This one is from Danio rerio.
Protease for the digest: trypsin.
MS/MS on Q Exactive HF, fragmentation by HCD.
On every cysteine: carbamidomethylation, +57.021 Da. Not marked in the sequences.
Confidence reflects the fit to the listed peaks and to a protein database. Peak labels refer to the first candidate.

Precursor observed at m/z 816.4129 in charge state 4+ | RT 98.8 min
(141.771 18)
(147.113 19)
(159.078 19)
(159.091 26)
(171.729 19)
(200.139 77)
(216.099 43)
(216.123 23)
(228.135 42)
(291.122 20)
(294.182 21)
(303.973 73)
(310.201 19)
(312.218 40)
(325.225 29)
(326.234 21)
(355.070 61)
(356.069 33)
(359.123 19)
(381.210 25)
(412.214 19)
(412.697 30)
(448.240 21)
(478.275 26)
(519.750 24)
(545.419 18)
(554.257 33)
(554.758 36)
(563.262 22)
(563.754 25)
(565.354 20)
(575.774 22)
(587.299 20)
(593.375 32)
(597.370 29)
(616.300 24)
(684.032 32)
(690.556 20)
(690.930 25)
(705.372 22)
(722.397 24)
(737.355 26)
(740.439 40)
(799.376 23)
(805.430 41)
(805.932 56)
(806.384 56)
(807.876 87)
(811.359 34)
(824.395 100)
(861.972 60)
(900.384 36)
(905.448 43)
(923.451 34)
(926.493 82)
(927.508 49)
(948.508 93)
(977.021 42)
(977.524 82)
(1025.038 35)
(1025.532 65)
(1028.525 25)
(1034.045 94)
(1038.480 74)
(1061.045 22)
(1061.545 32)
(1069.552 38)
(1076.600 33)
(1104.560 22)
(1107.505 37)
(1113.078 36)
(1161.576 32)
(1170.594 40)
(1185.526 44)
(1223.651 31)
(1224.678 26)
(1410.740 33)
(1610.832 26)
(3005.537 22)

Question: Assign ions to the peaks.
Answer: 147.113 y1 +K; 294.182 y2 +F; 381.210 y3 +S; 593.375 y5 +LV; 722.397 y6 +E; 948.508 y8 +PE; 1076.600 y9 +K; 1223.651 y10 +F; 705.372 y11^2 +W; 805.430 y13^2 +SL; 861.972 y14^2 +I; 926.493 y15^2 +E; 977.021 y16^2 +T; 1034.045 y17^2 +N; 1069.552 y18^2 +A; 1113.078 y19^2 +S; 1170.594 y20^2 +D; 228.135 b2 +NI; 478.275 b4 +IH; 737.355 b7 +GSD; 824.395 b8 +S; 412.697 b8^2; 923.451 b9 +V; 1038.480 b10 +D; 519.750 b10^2; 563.262 b11^2 +S; 1025.038 y17-18^2; 1025.532 y17-17^2; 1061.045 y18-17^2; 1104.560 y19-17^2; 1161.576 y20-18^2; 806.384 b8-18; 905.448 b9-18; 1107.505 b11-18; 554.257 b11-18^2; 554.758 b11-17^2; 200.139 a2; 159.078 SA internal; 216.099 NT internal; 159.091 immonium W; 805.932 y13^2+i; 977.524 y16^2+i; 1061.545 y18-17^2+i

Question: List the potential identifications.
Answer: NIIHGSDSVDSANTEISLWFKPEELVSFK 0.99

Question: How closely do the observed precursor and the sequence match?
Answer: +1.0 ppm, based on a calculated m/z of 816.4121.